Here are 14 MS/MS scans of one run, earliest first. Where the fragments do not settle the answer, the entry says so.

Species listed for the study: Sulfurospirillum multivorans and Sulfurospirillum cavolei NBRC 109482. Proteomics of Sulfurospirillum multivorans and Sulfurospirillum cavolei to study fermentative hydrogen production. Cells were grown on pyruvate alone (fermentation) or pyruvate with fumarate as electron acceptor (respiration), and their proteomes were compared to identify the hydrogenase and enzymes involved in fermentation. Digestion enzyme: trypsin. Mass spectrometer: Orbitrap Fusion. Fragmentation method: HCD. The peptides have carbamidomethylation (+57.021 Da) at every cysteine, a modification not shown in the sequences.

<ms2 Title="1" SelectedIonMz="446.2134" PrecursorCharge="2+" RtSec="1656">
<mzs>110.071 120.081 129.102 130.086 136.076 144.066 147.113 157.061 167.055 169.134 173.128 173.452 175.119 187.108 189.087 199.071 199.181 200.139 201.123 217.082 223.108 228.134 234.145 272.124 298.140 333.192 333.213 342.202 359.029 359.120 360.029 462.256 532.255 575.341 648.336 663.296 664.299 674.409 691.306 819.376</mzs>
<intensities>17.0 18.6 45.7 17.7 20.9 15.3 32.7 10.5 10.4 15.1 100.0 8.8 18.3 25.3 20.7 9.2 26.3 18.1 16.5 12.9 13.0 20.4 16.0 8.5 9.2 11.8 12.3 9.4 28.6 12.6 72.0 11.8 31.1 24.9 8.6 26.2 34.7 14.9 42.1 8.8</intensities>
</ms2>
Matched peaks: {"147.113": "y1", "333.192": "y2", "691.306": "y5", "201.123": "b2", "129.102": "y1-18", "130.086": "y1-17", "298.140": "b3-18", "173.128": "a2", "359.120": "internal DEN"}
Peptide matches: {"SIDENWK": "tentative, 60%"}
Neutral mass: 890.412 Da
Likely also present: DTVIEVSK/2 at m/z 445.74, with b2 217.082, y2 234.145, y3 333.213, y4 462.256, y5 575.341, y6 674.409

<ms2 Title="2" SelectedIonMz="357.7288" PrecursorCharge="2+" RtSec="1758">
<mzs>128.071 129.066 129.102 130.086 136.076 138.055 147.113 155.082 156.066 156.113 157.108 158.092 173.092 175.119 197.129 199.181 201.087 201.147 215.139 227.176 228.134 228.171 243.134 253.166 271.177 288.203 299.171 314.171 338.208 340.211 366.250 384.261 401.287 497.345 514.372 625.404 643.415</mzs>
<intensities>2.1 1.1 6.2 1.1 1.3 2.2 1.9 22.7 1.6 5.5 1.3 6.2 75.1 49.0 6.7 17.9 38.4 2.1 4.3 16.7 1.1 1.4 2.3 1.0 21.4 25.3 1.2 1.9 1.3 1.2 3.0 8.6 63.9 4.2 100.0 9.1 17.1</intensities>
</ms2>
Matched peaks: -
Peptide matches: none found
Neutral mass: 713.443 Da

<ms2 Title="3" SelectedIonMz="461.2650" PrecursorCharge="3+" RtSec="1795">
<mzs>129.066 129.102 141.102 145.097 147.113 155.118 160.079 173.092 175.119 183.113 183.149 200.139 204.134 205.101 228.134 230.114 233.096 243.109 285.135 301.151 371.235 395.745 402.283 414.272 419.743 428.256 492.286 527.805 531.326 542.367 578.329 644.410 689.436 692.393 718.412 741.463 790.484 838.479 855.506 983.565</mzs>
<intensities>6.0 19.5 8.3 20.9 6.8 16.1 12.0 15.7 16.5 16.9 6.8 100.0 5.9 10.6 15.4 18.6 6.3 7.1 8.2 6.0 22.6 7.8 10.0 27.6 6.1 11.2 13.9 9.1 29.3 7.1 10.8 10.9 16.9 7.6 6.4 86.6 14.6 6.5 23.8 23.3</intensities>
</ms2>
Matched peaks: -
Peptide matches: unknown
Neutral mass: 1380.773 Da
Seems to contain ions of: NITAGANPIEVKR/3 at m/z 461.60, with y1 175.119, b2 228.134, y3 402.283, y4 531.326, y5 644.410, y6 741.463, y7 855.506, y9 983.565

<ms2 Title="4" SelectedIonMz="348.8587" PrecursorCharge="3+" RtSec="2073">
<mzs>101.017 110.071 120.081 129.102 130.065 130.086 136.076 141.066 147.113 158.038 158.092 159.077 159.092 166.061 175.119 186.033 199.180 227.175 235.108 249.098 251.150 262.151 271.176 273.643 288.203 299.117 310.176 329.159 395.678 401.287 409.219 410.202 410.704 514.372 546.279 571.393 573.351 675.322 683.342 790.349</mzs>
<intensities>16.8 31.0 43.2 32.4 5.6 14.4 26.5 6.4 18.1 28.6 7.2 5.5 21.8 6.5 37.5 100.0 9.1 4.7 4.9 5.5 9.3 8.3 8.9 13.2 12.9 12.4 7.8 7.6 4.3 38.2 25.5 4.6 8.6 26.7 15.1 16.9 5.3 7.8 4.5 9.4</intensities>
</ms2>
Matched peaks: {"147.113": "y1", "310.176": "y2", "227.175": "b2", "129.102": "y1-18", "130.086": "y1-17", "199.180": "a2", "110.071": "imm(H)", "136.076": "imm(Y)", "159.092": "imm(W)"}
Peptide matches: {"ILHNAWYK": "tentative, 45%"}
Neutral mass: 1043.554 Da

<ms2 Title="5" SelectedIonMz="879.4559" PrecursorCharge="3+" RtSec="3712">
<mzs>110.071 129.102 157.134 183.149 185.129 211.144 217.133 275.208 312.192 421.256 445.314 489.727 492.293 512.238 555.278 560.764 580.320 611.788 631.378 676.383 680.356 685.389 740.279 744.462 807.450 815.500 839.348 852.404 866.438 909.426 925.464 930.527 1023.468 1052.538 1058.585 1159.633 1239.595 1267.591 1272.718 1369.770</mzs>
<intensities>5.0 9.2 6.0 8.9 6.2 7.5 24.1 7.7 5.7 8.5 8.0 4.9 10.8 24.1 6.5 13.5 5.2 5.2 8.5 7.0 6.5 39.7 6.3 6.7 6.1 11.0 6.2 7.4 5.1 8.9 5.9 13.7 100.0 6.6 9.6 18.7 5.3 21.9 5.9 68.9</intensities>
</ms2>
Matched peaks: {"275.208": "y2", "445.314": "y4", "631.378": "y6", "744.462": "y7", "815.500": "y8", "930.527": "y9", "1058.585": "y10", "1159.633": "y11", "580.320": "y11^2+", "1272.718": "y12", "1369.770": "y13", "685.389": "y13^2+", "807.450": "y15^2+", "185.129": "b2", "421.256": "b4", "492.293": "b5", "680.356": "b7", "129.102": "y1-18", "676.383": "y13-18^2+", "157.134": "a2", "183.149": "internal PL-28", "211.144": "internal PL", "312.192": "internal PLT", "555.278": "internal PLTQD", "110.071": "imm(H)"}
Peptide matches: {"AIVHAGMGNGNPFPLTQDALADAVKK as its M+1 isotope": "good, 90%"}
Neutral mass: 2635.346 Da (M+1 peak)

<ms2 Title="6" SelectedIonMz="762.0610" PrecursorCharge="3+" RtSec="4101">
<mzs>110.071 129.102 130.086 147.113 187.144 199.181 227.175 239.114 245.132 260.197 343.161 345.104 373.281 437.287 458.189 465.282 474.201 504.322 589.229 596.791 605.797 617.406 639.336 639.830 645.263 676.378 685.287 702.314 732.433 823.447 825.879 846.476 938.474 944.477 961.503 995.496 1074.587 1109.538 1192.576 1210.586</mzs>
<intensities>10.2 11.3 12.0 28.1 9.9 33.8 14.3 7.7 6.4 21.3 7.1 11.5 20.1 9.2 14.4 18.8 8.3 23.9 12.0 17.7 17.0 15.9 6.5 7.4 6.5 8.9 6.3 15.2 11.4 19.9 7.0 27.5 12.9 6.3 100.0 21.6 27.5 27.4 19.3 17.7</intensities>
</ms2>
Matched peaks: -
Peptide matches: not identified
Neutral mass: 2283.161 Da

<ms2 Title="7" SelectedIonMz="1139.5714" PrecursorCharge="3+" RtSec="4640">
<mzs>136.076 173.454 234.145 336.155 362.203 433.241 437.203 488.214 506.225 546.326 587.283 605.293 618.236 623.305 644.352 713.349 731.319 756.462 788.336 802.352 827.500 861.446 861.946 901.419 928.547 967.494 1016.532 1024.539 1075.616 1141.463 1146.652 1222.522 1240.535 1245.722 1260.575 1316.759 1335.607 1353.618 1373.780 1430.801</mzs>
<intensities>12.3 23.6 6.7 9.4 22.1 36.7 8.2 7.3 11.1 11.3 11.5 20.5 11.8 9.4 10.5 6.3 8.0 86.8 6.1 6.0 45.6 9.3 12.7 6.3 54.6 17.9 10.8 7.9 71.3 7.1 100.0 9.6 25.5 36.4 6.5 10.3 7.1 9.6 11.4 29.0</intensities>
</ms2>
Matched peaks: -
Peptide matches: no confident match
Neutral mass: 3415.692 Da

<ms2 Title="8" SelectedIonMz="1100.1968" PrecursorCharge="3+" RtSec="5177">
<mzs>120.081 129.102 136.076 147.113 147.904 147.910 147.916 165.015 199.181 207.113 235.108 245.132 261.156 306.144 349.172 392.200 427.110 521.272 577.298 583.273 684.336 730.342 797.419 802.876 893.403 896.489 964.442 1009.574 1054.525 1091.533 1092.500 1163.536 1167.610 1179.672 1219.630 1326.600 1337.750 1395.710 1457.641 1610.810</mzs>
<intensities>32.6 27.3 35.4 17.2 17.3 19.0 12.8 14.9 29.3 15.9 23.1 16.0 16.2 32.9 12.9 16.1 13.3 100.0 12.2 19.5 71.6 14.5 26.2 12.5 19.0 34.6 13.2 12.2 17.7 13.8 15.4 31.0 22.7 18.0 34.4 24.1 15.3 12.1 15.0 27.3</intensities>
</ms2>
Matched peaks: -
Peptide matches: unidentified
Neutral mass: 3297.569 Da
Seems to contain ions of: MLFAQGSADIINSDSMLFLK/2 at m/z 1101.05, with y1 147.113, b2 245.132, b3 392.200, y9 1054.525, y10 1167.610, y12 1395.710, y15 1610.810

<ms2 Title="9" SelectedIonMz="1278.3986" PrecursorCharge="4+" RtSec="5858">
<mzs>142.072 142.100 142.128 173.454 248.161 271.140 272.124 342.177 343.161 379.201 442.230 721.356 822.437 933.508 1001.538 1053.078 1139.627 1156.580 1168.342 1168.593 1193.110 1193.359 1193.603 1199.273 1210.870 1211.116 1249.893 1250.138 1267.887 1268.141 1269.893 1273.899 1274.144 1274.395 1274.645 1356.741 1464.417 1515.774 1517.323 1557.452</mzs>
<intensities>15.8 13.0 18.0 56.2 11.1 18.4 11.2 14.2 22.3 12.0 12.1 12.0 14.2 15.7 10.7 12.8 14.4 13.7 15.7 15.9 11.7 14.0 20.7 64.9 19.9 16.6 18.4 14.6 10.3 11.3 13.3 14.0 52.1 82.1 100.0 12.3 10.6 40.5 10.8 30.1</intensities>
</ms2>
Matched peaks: -
Peptide matches: none found
Neutral mass: 5109.565 Da

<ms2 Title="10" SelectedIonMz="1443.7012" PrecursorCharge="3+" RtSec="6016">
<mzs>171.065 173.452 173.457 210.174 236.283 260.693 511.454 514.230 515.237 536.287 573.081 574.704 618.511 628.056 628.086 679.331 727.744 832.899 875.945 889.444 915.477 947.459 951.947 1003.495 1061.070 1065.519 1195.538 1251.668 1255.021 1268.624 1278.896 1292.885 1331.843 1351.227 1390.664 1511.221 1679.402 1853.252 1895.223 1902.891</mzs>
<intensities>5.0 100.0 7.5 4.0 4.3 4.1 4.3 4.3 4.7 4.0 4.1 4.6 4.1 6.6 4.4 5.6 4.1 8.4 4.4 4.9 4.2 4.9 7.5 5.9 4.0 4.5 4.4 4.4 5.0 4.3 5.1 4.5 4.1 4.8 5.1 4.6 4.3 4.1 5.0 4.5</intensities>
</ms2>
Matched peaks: -
Peptide matches: not identified
Neutral mass: 4328.082 Da

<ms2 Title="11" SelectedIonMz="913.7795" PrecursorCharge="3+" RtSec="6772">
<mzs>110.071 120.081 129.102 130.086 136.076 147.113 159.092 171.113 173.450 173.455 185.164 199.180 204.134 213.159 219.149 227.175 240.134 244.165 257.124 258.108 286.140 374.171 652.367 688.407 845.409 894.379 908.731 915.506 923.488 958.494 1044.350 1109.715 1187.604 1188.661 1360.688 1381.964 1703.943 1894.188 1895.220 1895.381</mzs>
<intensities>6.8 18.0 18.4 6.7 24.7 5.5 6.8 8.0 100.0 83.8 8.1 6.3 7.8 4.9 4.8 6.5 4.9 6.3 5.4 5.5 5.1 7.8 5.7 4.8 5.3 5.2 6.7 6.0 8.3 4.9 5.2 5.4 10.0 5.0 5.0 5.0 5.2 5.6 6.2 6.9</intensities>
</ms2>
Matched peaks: -
Peptide matches: unassigned
Neutral mass: 2738.317 Da

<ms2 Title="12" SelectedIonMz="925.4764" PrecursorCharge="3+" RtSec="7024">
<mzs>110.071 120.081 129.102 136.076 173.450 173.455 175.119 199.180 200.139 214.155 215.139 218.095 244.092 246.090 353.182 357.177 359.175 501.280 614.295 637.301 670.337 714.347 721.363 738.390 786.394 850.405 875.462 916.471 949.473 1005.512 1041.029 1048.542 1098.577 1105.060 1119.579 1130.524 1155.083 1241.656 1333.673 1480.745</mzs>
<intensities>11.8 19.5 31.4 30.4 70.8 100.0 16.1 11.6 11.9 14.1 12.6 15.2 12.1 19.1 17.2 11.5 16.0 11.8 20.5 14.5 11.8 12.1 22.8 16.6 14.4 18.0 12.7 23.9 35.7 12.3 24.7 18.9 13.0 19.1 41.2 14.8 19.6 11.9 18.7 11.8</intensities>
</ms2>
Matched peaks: -
Peptide matches: unassigned
Neutral mass: 2773.407 Da

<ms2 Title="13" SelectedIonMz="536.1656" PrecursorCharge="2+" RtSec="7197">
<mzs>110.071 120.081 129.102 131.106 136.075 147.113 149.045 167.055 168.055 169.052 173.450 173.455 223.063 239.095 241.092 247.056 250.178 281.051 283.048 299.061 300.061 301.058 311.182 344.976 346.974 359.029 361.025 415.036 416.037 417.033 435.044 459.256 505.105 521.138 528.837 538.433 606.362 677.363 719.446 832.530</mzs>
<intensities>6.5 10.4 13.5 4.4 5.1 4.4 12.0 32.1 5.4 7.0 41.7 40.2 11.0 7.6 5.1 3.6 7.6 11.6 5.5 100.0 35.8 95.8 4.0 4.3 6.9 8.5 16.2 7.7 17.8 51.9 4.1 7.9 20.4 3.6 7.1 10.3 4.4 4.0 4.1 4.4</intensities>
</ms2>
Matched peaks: -
Peptide matches: no peptide assigned
Neutral mass: 1070.317 Da

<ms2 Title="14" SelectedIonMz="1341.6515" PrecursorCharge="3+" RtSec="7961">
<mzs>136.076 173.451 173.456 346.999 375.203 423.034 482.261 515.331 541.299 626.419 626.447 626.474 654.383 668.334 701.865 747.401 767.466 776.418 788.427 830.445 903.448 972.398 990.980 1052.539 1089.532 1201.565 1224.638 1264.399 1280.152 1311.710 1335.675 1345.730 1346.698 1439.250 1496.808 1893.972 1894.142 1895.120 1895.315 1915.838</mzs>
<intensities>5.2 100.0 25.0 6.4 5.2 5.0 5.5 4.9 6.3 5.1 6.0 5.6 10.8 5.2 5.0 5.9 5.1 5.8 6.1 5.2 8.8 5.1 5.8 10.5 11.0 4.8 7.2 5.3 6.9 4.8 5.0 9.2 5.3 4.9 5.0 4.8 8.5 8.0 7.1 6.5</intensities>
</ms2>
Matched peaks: -
Peptide matches: unidentified
Neutral mass: 4021.933 Da